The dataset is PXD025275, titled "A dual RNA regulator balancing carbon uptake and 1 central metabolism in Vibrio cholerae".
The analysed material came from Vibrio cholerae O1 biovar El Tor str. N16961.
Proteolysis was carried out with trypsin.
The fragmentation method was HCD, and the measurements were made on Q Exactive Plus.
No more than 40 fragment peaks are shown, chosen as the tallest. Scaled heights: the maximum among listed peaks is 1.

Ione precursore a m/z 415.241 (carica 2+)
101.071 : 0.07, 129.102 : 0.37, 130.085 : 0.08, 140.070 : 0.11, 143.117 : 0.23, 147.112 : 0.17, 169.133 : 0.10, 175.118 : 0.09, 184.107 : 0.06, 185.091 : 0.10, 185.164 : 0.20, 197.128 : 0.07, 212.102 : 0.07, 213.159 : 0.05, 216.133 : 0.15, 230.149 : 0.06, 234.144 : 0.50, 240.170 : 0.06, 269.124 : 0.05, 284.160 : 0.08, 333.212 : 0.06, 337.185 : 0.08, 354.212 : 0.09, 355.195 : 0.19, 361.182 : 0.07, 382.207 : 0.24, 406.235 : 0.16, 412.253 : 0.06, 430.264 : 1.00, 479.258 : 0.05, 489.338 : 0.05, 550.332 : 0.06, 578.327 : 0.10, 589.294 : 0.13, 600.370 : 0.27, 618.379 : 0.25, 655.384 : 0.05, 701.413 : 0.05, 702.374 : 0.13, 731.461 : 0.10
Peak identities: y1 at 147.112, y2 at 234.144, y3 at 333.212, y4 at 430.264, y6 at 600.370, y7 at 701.413, y1-H2O at 129.102, y1-NH3 at 130.085, y2-H2O at 216.133, y4-H2O at 412.253, b2-H2O at 212.102, b3-H2O at 269.124, b4-H2O at 382.207, b5-H2O at 479.258, b6-H2O at 578.327, a1 at 101.071, p-H2O^2+ at 406.235, internal-PV-CO at 169.133, internal-PV at 197.128, internal-PVS at 284.160
Assignment: QTGIPVSK
Reliability: 0.99
Modifications: none; Monoisotopic mass: 828.4705 Da; Cleavages seen: 6 of 7; Source protein: Chaperone protein ClpB (clpB, Q9KU18); Precursor neutral mass: 828.467 Da